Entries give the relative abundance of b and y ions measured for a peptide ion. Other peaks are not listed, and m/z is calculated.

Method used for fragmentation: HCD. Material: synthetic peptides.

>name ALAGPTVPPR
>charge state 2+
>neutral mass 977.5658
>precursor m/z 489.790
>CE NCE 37
M/Z, rel_int [%], Annotation
175.119, 30, y1
185.128, 54, b2
256.166, 6, b3
272.172, 5, y2
313.187, 3, b4
333.700, 22, y6^2
369.224, 100, y3
468.293, 28, y4
569.341, 34, y5
666.393, 52, y6
723.415, 66, y7
794.452, 86, y8
907.536, 2, y9
//

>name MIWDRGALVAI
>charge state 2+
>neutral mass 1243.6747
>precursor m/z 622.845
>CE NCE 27
M/Z, rel_int [%], Annotation
132.102, 22, y1
203.139, 63, y2
245.132, 13, b2
302.207, 6, y3
415.292, 1, y4
415.703, 8, b7^2
472.245, 22, b8^2
521.779, 23, b9^2
557.297, 9, b10^2
702.339, 3, b5
814.478, 6, y8
830.398, 23, b7
943.482, 87, b8
1000.557, 45, y9
1042.550, 100, b9
1113.587, 37, b10
//

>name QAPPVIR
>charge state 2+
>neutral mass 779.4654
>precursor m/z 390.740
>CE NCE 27
M/Z, rel_int [%], Annotation
175.119, 8, y1
200.103, 8, b2
242.666, 8, y4^2
288.203, 4, y2
291.192, 100, y5^2
387.271, 5, y3
484.324, 53, y4
581.377, 96, y5
652.414, 3, y6
//

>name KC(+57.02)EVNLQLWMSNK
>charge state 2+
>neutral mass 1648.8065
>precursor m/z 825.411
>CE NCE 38
M/Z, rel_int [%], Annotation
147.113, 43, y1
261.156, 51, y2
289.133, 32, b2
348.188, 100, y3
372.689, 8, b6^2
418.175, 22, b3
479.228, 70, y4
517.244, 19, b4
586.300, 11, b9^2
631.287, 19, b5
665.308, 68, y5
744.371, 22, b6
752.358, 8, b12^2
778.392, 41, y6
872.429, 30, b7
906.450, 32, y7
985.514, 41, b8
1019.534, 16, y8
1133.577, 14, y9
1171.593, 14, b9
1232.646, 8, y10
//

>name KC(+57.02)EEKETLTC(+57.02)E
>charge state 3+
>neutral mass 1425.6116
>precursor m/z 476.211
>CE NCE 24
M/Z, rel_int [%], Annotation
148.060, 100, y1
289.133, 3, b2
308.091, 49, y2
402.681, 4, b6^2
409.139, 11, y3
418.175, 7, b3
453.205, 19, b7^2
509.747, 34, b8^2
547.218, 10, b4
560.271, 67, b9^2
623.271, 5, y5
640.286, 67, b10^2
675.313, 4, b5
804.356, 4, b6
905.403, 6, b7
1018.487, 2, b8
//